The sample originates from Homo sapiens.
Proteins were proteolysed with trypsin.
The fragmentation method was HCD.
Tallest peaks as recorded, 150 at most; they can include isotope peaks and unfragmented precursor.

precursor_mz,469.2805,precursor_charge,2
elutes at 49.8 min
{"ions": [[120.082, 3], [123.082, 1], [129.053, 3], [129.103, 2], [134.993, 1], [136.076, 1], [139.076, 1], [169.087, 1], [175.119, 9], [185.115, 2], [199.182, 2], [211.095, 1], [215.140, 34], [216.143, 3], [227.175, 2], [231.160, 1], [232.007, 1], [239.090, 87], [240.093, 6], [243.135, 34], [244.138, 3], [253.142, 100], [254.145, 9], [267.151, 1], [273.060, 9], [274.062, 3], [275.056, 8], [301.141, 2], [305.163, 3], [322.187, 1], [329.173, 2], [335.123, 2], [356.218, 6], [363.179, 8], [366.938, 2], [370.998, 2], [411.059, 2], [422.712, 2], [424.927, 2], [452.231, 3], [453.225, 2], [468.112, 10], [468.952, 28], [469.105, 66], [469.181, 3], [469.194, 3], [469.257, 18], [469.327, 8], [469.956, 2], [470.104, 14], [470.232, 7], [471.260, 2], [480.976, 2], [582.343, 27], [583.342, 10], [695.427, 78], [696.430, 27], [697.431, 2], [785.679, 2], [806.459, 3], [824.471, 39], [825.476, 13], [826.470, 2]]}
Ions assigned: 175.12 is y1 | 322.19 is y2 | 582.34 is y4 | 695.43 is y5 | 824.47 is y6 | 243.14 is b2 | 356.22 is b3 | 305.16 is y2-NH3 | 452.23 is y3-NH3 | 806.46 is y6-H2O | 215.14 is a2 | 199.18 is int LL-CO | 227.18 is int LL | 120.08 is immonium F | 216.14 is a2 isotope | 244.14 is b2 isotope | 583.34 is y4 isotope | 696.43 is y5 isotope | 697.43 is y5 2nd isotope | 825.48 is y6 isotope
Top candidate: IELLFFR, 0.98
Formula: C47H72N10O10; Theoretical neutral mass: 936.5433 Da; Precursor error: +3.4 ppm; Share of listed intensity explained: 41%; Source protein: Photoreceptor-specific nuclear receptor (NR2E3, Q9Y5X4); Protein positions: 386-392; Protein's organism: Homo sapiens; Observed mass: 936.546 Da